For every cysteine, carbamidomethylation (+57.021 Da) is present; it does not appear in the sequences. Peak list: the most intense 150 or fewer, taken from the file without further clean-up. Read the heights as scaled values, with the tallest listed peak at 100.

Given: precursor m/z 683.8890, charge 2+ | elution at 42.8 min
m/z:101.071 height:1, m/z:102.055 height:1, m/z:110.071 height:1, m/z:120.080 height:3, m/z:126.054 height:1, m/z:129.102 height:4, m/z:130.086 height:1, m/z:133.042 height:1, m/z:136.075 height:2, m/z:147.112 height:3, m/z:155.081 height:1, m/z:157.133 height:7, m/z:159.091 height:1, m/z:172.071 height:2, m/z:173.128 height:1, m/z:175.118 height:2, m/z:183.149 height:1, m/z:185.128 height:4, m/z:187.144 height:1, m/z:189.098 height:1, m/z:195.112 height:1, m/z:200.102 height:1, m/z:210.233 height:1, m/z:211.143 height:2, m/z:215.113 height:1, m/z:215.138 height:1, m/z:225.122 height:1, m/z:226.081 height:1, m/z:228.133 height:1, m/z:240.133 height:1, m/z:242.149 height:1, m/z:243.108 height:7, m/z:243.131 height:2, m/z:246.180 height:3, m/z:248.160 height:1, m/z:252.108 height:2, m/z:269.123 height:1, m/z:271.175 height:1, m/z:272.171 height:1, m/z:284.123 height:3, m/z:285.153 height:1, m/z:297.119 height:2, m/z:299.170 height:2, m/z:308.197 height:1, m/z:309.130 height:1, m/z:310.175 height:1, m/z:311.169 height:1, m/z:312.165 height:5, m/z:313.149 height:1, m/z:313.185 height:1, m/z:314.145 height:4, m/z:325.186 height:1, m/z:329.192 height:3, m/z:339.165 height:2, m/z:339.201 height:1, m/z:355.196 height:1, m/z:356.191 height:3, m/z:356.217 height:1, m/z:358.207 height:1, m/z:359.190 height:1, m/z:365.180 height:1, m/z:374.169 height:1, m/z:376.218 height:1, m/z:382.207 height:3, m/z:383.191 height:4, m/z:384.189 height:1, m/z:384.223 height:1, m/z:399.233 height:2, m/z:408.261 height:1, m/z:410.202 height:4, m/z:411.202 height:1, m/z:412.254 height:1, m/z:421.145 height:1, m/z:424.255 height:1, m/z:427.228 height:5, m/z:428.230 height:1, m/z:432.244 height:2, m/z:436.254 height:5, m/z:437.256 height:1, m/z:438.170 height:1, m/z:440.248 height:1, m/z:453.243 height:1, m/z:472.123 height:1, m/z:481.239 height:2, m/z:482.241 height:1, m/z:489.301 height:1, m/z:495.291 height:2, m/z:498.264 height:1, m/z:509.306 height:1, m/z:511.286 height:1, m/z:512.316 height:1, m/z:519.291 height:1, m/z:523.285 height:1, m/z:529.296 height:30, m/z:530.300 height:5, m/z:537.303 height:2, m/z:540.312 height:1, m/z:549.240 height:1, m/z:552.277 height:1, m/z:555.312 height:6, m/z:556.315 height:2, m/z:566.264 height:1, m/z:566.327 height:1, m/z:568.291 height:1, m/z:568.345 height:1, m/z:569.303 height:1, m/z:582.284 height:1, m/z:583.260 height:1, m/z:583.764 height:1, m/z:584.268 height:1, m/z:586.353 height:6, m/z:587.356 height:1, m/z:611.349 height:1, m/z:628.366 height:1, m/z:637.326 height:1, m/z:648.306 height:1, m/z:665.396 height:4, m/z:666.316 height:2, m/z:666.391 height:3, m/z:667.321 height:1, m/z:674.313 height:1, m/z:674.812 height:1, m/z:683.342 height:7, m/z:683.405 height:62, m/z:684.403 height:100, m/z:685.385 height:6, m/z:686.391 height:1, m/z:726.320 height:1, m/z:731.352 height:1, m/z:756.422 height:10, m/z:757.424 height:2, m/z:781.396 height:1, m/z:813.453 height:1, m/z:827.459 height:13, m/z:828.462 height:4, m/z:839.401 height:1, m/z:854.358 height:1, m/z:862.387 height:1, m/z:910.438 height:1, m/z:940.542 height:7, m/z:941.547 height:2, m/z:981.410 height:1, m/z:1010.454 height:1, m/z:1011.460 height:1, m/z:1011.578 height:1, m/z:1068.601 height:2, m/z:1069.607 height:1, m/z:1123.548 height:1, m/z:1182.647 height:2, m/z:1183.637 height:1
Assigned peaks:
147.112  y1
246.180  y2
432.244  y4
529.296  y5
628.366  y6
756.422  y8
827.459  y9
940.542  y10
1011.578  y11
1068.601  y12
1182.647  y13
185.128  b2
299.170  b3
356.191  b4
427.228  b5
540.312  b6
611.349  b7
129.102  y1-H2O
130.086  y1-NH3
511.286  y5-H2O
339.165  b4-NH3
410.202  b5-NH3
523.285  b6-NH3
157.133  a2
271.175  a3
399.233  a5
512.316  a6
155.081  int(PG)
172.071  int(NG)
200.102  int(AAG)
228.133  int(IN)
242.149  int(GAL)
243.108  int(NGA)
284.123  int(PGE)
285.153  int(ING)
311.169  int(GVPG)
313.185  int(GALA)
325.186  int(AGVP)
383.191  int(VPGE)
102.055  imm E
411.202  b5-NH3 13C
428.230  b5 13C
530.300  y5 13C
757.424  y8 13C
828.462  y9 13C
941.547  y10 13C
1069.607  y12 13C
First choice: AINGALAAGVPGEVK
Match probability: 0.99
PTMs: none
Error: +1.3 ppm
Matched intensity: 34%
Backbone bonds with an ion: 11 of 14
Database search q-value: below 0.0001
Order not shown by the fragments: A1-I2, A8-G9, G12-E13

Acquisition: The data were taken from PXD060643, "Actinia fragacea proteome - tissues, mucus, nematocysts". The sample was taken from Actinia fragacea. The sample: material: nematocysts; extract: SDT buffer protein extract, trypsin digest. Protease: trypsin. For these measurements the instrument was Q Exactive HF.